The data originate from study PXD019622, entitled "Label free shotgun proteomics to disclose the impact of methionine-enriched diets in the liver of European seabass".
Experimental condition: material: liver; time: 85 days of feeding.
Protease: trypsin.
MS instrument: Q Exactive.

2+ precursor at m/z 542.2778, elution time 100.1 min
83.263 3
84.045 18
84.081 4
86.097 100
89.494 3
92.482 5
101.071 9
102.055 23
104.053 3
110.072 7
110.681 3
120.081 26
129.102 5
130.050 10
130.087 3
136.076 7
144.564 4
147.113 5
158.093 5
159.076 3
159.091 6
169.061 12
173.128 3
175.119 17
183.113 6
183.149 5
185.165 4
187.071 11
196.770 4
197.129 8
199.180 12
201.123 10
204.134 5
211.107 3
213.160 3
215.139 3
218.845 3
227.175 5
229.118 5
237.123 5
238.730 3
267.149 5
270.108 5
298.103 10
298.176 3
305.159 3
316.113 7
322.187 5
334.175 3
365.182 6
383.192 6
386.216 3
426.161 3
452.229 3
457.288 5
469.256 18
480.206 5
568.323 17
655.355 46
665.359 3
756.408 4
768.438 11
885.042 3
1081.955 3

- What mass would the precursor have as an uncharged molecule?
  Evaluating 2 × (m/z − 1.00728) gives 1082.541 Da.

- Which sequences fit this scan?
  EGEISVFFR
Posterior probability: 0.99
Could also be: none found

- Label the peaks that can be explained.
  y1 +R 175.119 | y2 +F 322.187 | y3 +F 469.256 | y4 +V 568.323 | y5 +S 655.355 | y6 +I 768.438 | b2 +EG 187.071 | b3 +E 316.113 | y1-NH3 158.093 | y2-NH3 305.159 | y3-NH3 452.229 | b2-H2O 169.061 | b3-H2O 298.103 | a1 102.055 | a2 159.076 | int IS-CO 173.128 | int IS-H2O 183.113 | int IS 201.123 | int SVF 334.175 | E-H2O immonium 84.045 | L/I immonium 86.097 | F immonium 120.081

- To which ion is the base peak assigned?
  The ion observed at m/z 86.097 is L/I immonium. It represents the immonium ion of leucine or isoleucine.

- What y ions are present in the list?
  y1, y2, y3, y4, y5 and y6.

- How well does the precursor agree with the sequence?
  The m/z calculates to 542.2771, so the error is +1.3 ppm.

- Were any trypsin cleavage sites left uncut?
  Zero.